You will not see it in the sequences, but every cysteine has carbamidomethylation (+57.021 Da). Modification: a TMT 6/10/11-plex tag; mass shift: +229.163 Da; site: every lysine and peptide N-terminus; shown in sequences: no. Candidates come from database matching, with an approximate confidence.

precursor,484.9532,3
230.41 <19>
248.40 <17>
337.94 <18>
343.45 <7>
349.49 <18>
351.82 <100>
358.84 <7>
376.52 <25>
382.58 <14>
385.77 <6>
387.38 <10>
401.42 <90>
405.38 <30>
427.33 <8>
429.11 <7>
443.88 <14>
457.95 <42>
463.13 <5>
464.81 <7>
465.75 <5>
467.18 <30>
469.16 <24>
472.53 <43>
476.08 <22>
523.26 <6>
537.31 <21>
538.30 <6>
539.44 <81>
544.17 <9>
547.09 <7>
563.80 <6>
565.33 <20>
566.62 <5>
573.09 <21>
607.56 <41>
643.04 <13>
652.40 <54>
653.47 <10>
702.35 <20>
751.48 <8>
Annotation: y3 = 652.40 | y4 = 751.48 | y7^2+ = 547.09 | b3 = 565.33 | b4 = 702.35 | b4^2+ = 351.82 | b5^2+ = 401.42 | b6^2+ = 457.95 | a3 = 537.31 | y4^2+ or y1 = 376.52 | y2 or b7^2+ = 539.44 | y3 isotope = 653.47
Suggested sequence: MGFHVIYK
Estimated confidence: 99%
PTMs: only the fixed ones; Formula: C64[13C]8H111N13[15N]2O14S; Calculated monoisotopic mass: 1451.8365 Da; Precursor mass error: +0.9 ppm; Intensity explained: 53%; Bond coverage: 5 of 7; Source protein: Histone-lysine N-methyltransferase SETDB1 (SETDB1, Q15047); Order taken from the database: G2-F3, Y7-K8

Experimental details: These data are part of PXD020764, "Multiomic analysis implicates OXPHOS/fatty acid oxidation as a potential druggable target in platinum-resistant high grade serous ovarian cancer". Species of origin: Homo sapiens. Conditions of this sample: material: cells; health: high grade serous ovarian cancer; extract: acetyl-lysine peptide enrichment (acetylome); multiplexed conditions: cell line pairs (platinum-sensitive and resistant), carboplatin 8 h, 24 h or vehicle, plus bridge channel. The peptides come from proteins digested with trypsin. The measurements used Orbitrap Fusion as the mass spectrometer and CID for fragmentation. Fragment tolerance: 0.5 m/z.